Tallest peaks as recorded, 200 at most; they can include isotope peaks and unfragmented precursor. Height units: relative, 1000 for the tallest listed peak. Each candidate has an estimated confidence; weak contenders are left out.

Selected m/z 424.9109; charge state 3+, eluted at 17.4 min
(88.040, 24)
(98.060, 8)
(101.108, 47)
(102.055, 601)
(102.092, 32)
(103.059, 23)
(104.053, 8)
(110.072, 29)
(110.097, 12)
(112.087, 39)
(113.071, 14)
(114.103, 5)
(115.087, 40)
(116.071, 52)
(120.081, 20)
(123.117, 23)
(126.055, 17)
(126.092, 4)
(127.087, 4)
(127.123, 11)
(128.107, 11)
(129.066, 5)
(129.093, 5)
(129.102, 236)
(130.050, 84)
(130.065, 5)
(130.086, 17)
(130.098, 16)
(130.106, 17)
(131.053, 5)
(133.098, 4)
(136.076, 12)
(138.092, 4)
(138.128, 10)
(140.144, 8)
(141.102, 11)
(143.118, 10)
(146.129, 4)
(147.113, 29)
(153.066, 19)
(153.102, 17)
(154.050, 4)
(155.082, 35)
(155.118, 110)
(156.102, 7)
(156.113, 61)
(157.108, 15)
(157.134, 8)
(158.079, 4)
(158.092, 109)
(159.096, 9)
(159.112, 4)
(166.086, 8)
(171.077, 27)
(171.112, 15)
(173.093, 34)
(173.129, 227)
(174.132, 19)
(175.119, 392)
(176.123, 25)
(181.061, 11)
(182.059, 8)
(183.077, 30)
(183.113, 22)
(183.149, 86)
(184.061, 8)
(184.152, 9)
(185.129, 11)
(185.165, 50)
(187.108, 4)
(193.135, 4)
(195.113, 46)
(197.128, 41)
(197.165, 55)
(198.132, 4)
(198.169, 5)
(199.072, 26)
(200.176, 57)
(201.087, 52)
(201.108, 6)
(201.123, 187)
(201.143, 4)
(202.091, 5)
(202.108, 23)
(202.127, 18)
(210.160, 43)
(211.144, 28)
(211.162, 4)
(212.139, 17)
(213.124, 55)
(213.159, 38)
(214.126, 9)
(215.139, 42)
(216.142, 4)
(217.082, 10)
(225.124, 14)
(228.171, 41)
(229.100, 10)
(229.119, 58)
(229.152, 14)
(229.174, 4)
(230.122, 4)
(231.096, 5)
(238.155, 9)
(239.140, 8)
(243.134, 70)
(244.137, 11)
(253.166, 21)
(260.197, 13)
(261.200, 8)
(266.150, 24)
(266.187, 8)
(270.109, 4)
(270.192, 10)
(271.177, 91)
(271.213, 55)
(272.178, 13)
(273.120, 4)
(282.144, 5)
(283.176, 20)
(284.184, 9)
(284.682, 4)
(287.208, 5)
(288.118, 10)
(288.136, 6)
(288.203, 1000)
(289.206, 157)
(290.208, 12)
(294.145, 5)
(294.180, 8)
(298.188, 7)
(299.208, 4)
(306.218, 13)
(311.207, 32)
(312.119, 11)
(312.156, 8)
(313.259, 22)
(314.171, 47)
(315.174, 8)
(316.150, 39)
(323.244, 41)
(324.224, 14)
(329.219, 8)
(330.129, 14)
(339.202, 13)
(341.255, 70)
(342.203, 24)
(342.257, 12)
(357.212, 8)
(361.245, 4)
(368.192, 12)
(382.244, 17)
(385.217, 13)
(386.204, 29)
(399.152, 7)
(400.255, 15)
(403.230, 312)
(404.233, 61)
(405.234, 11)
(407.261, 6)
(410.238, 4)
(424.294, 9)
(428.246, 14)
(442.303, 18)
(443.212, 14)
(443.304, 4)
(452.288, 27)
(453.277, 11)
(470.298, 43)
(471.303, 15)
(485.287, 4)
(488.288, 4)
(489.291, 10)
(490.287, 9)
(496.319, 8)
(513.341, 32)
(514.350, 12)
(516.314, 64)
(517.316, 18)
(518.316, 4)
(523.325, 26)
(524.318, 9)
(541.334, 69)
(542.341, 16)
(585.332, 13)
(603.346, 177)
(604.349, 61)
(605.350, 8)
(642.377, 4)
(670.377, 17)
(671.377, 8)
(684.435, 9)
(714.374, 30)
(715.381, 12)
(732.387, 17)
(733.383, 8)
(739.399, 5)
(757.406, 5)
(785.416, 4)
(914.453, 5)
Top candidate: KVIEAESLDLR
How sure: 99%
Chemical formula: C55H97N15O19; Calculated monoisotopic mass: 1271.7085 Da; Share of listed intensity explained: 71%; Bond coverage: 9 of 10; Residues whose order the peaks leave open: K1-V2
Fragment ions: 175.119 is y1+, 288.203 is y2+, 403.230 is y3+, 516.314 is y4+, 603.346 is y5+, 732.387 is y6+, 228.171 is b2+, 341.255 is b3+, 470.298 is b4+, 541.334 is b5+, 670.377 is b6+, 757.406 is b7+, 157.108 is y1-H2O+, 158.092 is y1-NH3+, 270.192 is y2-H2O+, 271.177 is y2-NH3+, 385.217 is y3-H2O+, 386.204 is y3-NH3+, 585.332 is y5-H2O+, 714.374 is y6-H2O+, 785.416 is y7-H2O+, 914.453 is y8-H2O+, 210.160 is b2-H2O+, 211.144 is b2-NH3+, 323.244 is b3-H2O+, 324.224 is b3-NH3+, 452.288 is b4-H2O+, 523.325 is b5-H2O+, 739.399 is b7-H2O+, 101.108 is a1+, 200.176 is a2+, 313.259 is a3+, 442.303 is a4+, 513.341 is a5+, 173.093 is internal EA-CO, 173.129 is internal SL-CO, 183.077 is internal EA-H2O, 183.113 is internal SL-H2O, 185.165 is internal VI-CO, 199.072 is internal ES-H2O, 201.087 is internal EA, 201.123 is internal SL, 213.159 is internal VI, 215.139 is internal IE-CO, 217.082 is internal ES, 225.124 is internal IE-H2O, 229.119 is internal LD, 243.134 is internal IE, 270.109 is internal AES-H2O, 288.118 is internal AES, 312.119 is internal EAE-H2O, 314.171 is internal IEA, 316.150 is internal SLD, 330.129 is internal EAE, 342.203 is internal VIE, 443.212 is internal IEAE, 88.040 is immonium D, 102.055 is immonium E, 112.087 is immonium R-NH3, 103.059 is immonium E isotope, 159.096 is y1-NH3+ isotope, 174.132 is internal SL-CO isotope, 176.123 is y1+ isotope, 211.162 is b2-H2O+ isotope, 216.142 is internal IE-CO isotope, 230.122 is internal LD isotope, 244.137 is internal IE isotope, 272.178 is y2-NH3+ isotope, 289.206 is y2+ isotope, 290.208 is y2+ 2nd isotope, 315.174 is internal IEA isotope, 342.257 is b3+ isotope, 404.233 is y3+ isotope, 405.234 is y3+ 2nd isotope, 443.304 is a4+ isotope, 471.303 is b4+ isotope, 517.316 is y4+ isotope, 518.316 is y4+ 2nd isotope, 542.341 is b5+ isotope, 604.349 is y5+ isotope, 605.350 is y5+ 2nd isotope, 671.377 is b6+ isotope, 715.381 is y6-H2O+ isotope

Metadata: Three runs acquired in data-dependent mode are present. The protease here was trypsin. Fragmentation by HCD.